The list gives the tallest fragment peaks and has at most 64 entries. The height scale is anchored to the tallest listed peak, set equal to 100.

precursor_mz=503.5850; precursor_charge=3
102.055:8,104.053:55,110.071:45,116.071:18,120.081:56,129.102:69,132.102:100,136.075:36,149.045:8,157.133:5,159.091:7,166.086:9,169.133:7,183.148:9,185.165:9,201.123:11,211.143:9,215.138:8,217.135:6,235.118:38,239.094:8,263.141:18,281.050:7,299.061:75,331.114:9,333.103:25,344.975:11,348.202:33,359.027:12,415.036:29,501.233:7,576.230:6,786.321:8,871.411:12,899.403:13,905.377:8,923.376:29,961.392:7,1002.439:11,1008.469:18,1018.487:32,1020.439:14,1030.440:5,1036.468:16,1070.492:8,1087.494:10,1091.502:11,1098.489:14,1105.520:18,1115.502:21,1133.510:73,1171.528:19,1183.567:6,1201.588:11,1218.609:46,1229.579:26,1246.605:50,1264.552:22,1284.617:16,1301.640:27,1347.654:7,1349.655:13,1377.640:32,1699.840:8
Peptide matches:
  IPHPEDKSNDLML, 99%
Bonds covered: 6 of 12
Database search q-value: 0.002
Observed mass: 1507.733 Da
Peak annotations: 132.10 -> y(1) | 263.14 -> y(2) | 211.14 -> b(2) | 348.20 -> b(3) | 1018.49 -> b(9) | 1133.51 -> b(10) | 1246.61 -> b(11) | 1377.64 -> b(12) | 501.23 -> b(9)-NH3++ | 1115.50 -> b(10)-H2O | 1229.58 -> b(11)-NH3 | 183.15 -> a(2) | 1105.52 -> a(10) | 1218.61 -> a(11) | 1349.66 -> a(12) | 102.06 -> immonium E | 104.05 -> immonium M | 110.07 -> immonium H

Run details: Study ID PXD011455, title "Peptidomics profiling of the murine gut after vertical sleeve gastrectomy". The origin of the sample is Mus musculus. Conditions of this sample: extract: 80% acetonitrile supernatant, HLB solid phase extraction, reduced and alkylated peptides. Data were acquired on peptides that had not been treated with a protease. Data acquired on Q Exactive.